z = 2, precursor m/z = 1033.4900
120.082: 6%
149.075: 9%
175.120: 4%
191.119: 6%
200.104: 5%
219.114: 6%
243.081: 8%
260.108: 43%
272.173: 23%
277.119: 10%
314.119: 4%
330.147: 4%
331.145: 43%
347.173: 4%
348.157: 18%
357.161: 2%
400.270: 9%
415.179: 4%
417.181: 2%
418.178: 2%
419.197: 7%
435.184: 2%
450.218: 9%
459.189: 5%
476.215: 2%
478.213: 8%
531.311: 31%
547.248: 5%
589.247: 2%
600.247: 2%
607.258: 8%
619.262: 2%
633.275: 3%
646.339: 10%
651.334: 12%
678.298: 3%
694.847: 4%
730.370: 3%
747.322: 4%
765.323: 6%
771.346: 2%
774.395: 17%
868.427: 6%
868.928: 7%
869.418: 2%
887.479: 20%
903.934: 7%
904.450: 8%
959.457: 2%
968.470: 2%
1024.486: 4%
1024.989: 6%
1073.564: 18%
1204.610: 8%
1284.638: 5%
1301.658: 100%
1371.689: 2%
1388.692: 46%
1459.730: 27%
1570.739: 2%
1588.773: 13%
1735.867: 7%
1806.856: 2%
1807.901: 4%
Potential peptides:
1. MQAFEASPMWLQDMKPR: 99%
Modified residues: none
Mass error: +3.4 ppm
Backbone bonds with an ion: 15 of 16
Species: Homo sapiens
Neutral mass: 2064.965 Da
Order taken from the database: M1-Q2
Assignments:
175.120: y1
272.173: y2
400.270: y3
531.311: y4
646.339: y5
774.395: y6
887.479: y7
1073.564: y8
1204.610: y9
1301.658: y10
651.334: y10++
1388.692: y11
694.847: y11++
1459.730: y12
730.370: y12++
1588.773: y13
868.427: y14++
1806.856: y15
903.934: y15++
260.108: b2
331.145: b3
478.213: b4
607.258: b5
678.298: b6
765.323: b7
1284.638: y10-NH3
1570.739: y13-H2O
959.457: y16-NH3++
243.081: b2-NH3
314.119: b3-NH3
589.247: b5-H2O
747.322: b7-H2O
450.218: a4
1024.486: p-H2O++
1024.989: p-NH3++
191.119: internal AF-CO
200.104: internal QA
219.114: internal AF
277.119: internal FE
330.147: internal AFE-H2O
347.173: internal QAF
348.157: internal AFE
419.197: internal AFEA
476.215: internal QAFE
120.082: imm F
868.928: y14++ isotope

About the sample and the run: This one is from Homo sapiens. For digestion, trypsin was used. Fragmented by HCD.